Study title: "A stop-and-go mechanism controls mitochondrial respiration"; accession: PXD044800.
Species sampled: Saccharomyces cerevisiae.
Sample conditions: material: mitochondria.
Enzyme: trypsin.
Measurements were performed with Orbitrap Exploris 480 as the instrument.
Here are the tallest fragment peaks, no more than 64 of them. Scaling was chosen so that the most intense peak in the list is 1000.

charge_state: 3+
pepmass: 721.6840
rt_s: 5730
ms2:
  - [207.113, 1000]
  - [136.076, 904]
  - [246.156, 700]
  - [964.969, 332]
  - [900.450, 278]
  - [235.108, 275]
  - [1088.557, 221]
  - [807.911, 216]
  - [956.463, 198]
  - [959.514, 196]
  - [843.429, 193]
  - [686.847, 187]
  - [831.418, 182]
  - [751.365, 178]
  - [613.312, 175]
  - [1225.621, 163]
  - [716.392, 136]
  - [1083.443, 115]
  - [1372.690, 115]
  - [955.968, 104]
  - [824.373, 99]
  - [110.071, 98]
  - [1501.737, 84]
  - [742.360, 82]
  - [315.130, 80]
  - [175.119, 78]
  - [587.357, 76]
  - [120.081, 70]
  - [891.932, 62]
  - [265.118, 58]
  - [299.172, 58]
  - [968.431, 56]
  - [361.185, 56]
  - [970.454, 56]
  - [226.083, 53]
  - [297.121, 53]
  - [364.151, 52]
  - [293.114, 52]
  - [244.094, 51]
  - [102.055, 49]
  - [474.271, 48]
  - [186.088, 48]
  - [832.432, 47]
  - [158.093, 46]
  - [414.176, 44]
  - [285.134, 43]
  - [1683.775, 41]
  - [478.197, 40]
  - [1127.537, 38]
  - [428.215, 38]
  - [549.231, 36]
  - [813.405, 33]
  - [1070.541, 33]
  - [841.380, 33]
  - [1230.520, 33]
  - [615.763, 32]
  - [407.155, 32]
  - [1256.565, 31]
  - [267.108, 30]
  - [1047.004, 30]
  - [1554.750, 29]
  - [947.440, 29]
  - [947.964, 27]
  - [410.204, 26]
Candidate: AYENAIEFHEKDELLDAR - 0.99
Modifications: none
Chemical formula: C95H143N25O33
Theoretical neutral mass: 2162.0280 Da
Bonds covered: 16 of 17
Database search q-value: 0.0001
Source protein: PUP1 protein homolog (YIL077C, P40508)
Taxon: Saccharomyces cerevisiae
Observed mass: 2162.030 Da
Order not shown by the fragments: A1-Y2
Peak labels: 102.055 -> immonium E, 110.071 -> immonium H, 120.081 -> immonium F, 136.076 -> immonium Y, 158.093 -> y1-NH3, 175.119 -> y1, 186.088 -> int(NA), 207.113 -> a2, 226.083 -> int(EN-H2O), 235.108 -> b2, 244.094 -> int(EN), 246.156 -> y2, 265.118 -> int(YE-CO), 267.108 -> int(HE), 285.134 -> int(FH), 293.114 -> int(YE), 297.121 -> int(ENA-H2O), 299.172 -> int(NAI), 315.130 -> int(ENA), 361.185 -> y3, 364.151 -> b3, 407.155 -> int(YEN), 414.176 -> int(EFH), 428.215 -> int(ENAI), 474.271 -> y4, 478.197 -> b4, 549.231 -> b5, 587.357 -> y5, 613.312 -> y10^2, 686.847 -> y11^2, 716.392 -> y6, 742.360 -> y12-H2O^2, 751.365 -> y12^2, 807.911 -> y13^2, 813.405 -> y7-H2O, 831.418 -> y7, 843.429 -> y14^2, 891.932 -> y15-NH3^2, 900.450 -> y15^2, 955.968 -> y16-H2O^2, 956.463 -> y16-NH3^2, 959.514 -> y8, 964.969 -> y16^2, 1070.541 -> y9-H2O, 1088.557 -> y9, 1225.621 -> y10, 1372.690 -> y11, 1501.737 -> y12